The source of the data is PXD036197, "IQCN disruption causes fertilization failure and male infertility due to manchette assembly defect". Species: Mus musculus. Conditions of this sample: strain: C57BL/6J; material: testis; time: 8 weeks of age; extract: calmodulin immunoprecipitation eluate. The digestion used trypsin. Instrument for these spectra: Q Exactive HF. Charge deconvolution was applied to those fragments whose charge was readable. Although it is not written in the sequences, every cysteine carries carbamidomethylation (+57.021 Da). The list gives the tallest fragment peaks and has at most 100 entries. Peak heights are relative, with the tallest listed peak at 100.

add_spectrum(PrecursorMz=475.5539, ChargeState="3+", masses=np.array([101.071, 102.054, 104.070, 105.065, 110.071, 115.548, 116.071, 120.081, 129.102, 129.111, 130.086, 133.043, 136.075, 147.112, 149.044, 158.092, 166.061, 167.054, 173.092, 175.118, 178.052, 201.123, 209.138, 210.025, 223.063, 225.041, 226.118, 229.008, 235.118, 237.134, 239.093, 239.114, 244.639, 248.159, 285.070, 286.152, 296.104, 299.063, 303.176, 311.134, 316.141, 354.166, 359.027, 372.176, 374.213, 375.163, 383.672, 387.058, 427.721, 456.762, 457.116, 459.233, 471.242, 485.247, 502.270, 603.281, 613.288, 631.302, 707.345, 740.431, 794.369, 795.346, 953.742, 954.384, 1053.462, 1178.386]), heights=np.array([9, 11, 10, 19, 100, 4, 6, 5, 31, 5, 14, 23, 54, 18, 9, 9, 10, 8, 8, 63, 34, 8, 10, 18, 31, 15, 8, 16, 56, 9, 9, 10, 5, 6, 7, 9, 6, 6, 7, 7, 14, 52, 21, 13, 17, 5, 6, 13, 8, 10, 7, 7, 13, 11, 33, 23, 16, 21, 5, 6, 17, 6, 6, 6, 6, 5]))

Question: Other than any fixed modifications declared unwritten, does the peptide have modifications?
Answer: None to report.

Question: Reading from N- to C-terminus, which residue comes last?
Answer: R = arginine.

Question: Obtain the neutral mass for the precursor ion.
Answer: Applying (m/z − 1.00728) × 3 yields 1423.640 Da.

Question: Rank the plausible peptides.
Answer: HPHVCYEQAQR [99%]

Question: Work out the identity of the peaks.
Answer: immonium H 110.07, y1 175.12, b2 235.12, immonium Y 136.08, b3-H2O 354.17, y4 502.27, immonium C(cam) 133.04, y6 794.37, y3 374.21, b5++ 316.14, b3 372.18, b4 471.24, y4-NH3 485.25, immonium E 102.05, internal HV-CO 209.14, y2-NH3 286.15, immonium Q 101.07, internal HV 237.13, y1-NH3 158.09, y2 303.18, y8 1053.46